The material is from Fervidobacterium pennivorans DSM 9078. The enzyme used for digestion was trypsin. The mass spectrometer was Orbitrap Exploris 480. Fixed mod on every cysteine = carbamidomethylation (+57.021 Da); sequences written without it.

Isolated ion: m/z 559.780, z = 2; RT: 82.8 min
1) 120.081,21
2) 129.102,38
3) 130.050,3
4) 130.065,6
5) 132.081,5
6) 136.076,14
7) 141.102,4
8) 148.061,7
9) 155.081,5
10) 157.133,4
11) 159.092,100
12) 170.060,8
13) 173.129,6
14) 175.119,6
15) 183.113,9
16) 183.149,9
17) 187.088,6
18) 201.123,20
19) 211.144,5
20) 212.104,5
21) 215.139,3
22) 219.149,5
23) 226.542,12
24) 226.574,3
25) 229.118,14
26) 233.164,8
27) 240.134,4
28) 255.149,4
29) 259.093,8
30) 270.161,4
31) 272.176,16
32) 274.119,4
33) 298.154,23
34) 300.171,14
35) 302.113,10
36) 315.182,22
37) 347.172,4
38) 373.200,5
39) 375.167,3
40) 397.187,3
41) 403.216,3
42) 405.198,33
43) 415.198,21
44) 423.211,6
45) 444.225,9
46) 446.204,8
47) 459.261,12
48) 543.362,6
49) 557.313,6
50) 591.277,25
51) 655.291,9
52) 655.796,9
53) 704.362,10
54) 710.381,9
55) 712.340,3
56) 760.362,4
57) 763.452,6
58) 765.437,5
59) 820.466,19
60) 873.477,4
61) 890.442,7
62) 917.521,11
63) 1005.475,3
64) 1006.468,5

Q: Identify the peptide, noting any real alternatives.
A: LDWLWKEE
Match confidence: 99%
Also possible: none close

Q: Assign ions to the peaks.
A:
159.092: imm W
405.198: y3
591.277: y4
415.198: b3
201.123: a2
229.118: b2
704.362: y5
444.225: internal WKE
259.093: y2-H2O
890.442: y6
148.061: y1
557.313: internal LWKE
397.187: b3-H2O
1005.475: y7
130.050: y1-H2O

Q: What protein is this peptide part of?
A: ABC-type dipeptide transport system, periplasmic component (Ferpe_1837, H9UEE5), residues 570 to 577.

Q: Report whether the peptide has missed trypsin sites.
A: 1: after K6.

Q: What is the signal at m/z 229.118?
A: The peak at m/z 229.118 is b2: the first 2 residues (LD), charge 1+.

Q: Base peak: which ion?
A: At m/z 159.092: imm W, corresponding to the immonium ion of tryptophan.